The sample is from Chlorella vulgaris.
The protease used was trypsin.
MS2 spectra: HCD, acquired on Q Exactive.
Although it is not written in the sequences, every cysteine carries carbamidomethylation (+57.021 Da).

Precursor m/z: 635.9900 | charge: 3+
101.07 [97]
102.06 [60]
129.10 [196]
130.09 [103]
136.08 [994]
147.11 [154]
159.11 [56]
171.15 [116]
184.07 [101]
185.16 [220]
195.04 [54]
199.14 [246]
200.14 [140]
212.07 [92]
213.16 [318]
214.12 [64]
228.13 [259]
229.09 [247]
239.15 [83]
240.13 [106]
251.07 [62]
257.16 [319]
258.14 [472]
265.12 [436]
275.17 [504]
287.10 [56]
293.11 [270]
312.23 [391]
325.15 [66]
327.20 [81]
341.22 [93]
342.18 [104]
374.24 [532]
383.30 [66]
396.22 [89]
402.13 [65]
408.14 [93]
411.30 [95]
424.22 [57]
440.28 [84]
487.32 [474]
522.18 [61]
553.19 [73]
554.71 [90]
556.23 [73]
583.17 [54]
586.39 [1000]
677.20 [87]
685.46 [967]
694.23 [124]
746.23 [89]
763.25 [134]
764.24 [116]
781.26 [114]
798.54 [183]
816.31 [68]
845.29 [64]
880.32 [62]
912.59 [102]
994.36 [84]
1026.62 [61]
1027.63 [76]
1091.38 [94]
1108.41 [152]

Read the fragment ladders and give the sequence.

From precursor m/z 635.9900 and charge 3+, the neutral mass comes to 1904.948 Da.

Start at 19.018 (water plus a proton) and follow the y series from the C-terminus:
y1 147.11: +128.09 = K
y2 275.17: +128.06 = Q
y3 374.24: +99.07 = V
y4 487.32: +113.08 = L/I
y5 586.39: +99.07 = V
y6 685.46: +99.07 = V
y7 798.54: +113.08 = L/I
y8 912.59: +114.05 = N
Spacing between the final y ion and MH+: 993.37 = a gap of unknown composition

Start at 1.007 (a proton) and follow the b series from the N-terminus:
b2 293.11: +292.10 = a gap that could be E + Y
b3 408.14: +115.03 = D
b4 522.18: +114.04 = N
b6 694.23: +172.05 = a gap that could be D + G
b7 781.26: +87.03 = S
b8 880.32: +99.06 = V
b9 994.36: +114.04 = N
b10 1108.41: +114.05 = N

From these steps alone: [292.10 Da]DN[172.05 Da]SVNNLVVLVQK. I and L are not distinguished.

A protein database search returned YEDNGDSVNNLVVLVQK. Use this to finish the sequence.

292.10 Da is YE, whose residues add up to 292.106.
172.05 Da is GD, whose residues add up to 172.048.
Total: 1904.948 Da calculated, 1904.948 Da from the precursor.

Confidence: 99%
Identified fragments: 147.11 is y1; 275.17 is y2; 374.24 is y3; 487.32 is y4; 586.39 is y5; 685.46 is y6; 798.54 is y7; 912.59 is y8; 293.11 is b2; 408.14 is b3; 522.18 is b4; 694.23 is b6; 781.26 is b7; 880.32 is b8; 994.36 is b9; 1108.41 is b10; 129.10 is y1-H2O; 130.09 is y1-NH3; 257.16 is y2-H2O; 258.14 is y2-NH3; 677.20 is b6-NH3; 763.25 is b7-H2O; 764.24 is b7-NH3; 265.12 is a2; 171.15 is internal VV-CO; 185.16 is internal LV-CO; 199.14 is internal VV; 200.14 is internal NL-CO; 213.16 is internal LV; 214.12 is internal VN; 228.13 is internal NL; 229.09 is internal NN; 287.10 is internal DNG; 312.23 is internal LVV; 327.20 is internal NLV; 341.22 is internal LVQ; 342.18 is internal NNL; 402.13 is internal DNGD; 411.30 is internal VVLV; 440.28 is internal VLVQ; 101.07 is immonium Q; 102.06 is immonium E; 136.08 is immonium Y